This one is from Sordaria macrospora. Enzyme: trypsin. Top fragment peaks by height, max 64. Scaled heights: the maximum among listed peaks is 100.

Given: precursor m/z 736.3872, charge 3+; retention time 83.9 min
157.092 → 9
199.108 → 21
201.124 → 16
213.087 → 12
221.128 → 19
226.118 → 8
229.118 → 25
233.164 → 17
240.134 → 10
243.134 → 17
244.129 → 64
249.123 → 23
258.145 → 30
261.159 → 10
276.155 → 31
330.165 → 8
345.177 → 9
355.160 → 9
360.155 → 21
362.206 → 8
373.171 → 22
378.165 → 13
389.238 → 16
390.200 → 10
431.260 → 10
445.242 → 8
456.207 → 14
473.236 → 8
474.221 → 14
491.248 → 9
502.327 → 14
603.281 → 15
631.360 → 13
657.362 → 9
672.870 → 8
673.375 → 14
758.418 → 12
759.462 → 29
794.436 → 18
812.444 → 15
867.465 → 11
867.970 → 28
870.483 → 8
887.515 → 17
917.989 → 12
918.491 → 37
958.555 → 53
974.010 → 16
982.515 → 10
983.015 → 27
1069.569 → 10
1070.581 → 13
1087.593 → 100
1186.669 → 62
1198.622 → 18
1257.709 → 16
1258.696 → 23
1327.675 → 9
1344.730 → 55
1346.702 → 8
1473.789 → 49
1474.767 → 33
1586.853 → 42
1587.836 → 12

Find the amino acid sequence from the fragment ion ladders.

Precursor at m/z 736.3872 and 3+, hence neutral mass 2206.140 Da.

Starting from water plus a proton (19.018), the y series reads from the C-terminus:
y2 276.155: +257.137 = possibly E + K, or R + T
y3 389.238: +113.083 = L/I
y4 502.327: +113.089 = L/I
y5 631.360: +129.033 = E
y6 759.462: +128.102 = K
y7 887.515: +128.053 = Q
y8 958.555: +71.040 = A
y9 1087.593: +129.038 = E
y10 1186.669: +99.076 = V
y11 1257.709: +71.040 = A
y12 1344.730: +87.021 = S
y13 1473.789: +129.059 = E
Delta mass, final y ion to intact peptide (MH+): 733.36 = a gap of unknown composition

b ladder as read from the N-terminus, with a proton (1.007) as the base:
b 244.129: +243.122 = possibly D + K, or R + S
b 373.171: +129.042 = E
b 474.221: +101.050 = T

Across the two ladders, b 474.221 to the complement of y 1473.789: 260.14 = possibly F + L/I

Partial sequence: [gap 243.122]ET[gap 260.14]ESAVEAQKELL[gap 257.137]. Each L may be isoleucine.

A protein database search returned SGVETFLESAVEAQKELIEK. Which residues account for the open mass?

SGV weighs 243.122, for the gap of 243.122.
FL weighs 260.152, for the gap of 260.14.
EK weighs 257.138, for the gap of 257.137.
Whole peptide: calculated 2206.137 Da, measured 2206.140.

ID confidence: 99%
Fragment annotation:
ion	m/z
y9	1087.593
b3	244.129
y10	1186.669
y12	1344.730
y8	958.555
y13	1473.789
y14	1586.853
y2	276.155
y2-H2O	258.145
y6	759.462
int VE	229.118
int TF	249.123
b4	373.171
int ETF-H2O	360.155
int TF-CO	221.128
int LE	243.134
y7	887.515
int FL-CO	233.164
int VE-CO	201.124
y3	389.238
y11	1257.709
y17-NH3++	974.010
b6-H2O	603.281
b5-H2O	456.207
y4	502.327
b5	474.221
int ETF	378.165
y9-NH3	1070.581
y5	631.360
y16++	917.989
y15++	867.465
int FLE	390.200
y9-H2O	1069.569
int FL	261.159
y17++	982.515
a4	345.177
int ETFL	491.248
b4-H2O	355.160
y12++	672.870
int VET	330.165
y7-NH3	870.483
b3-H2O	226.118
int TFL	362.206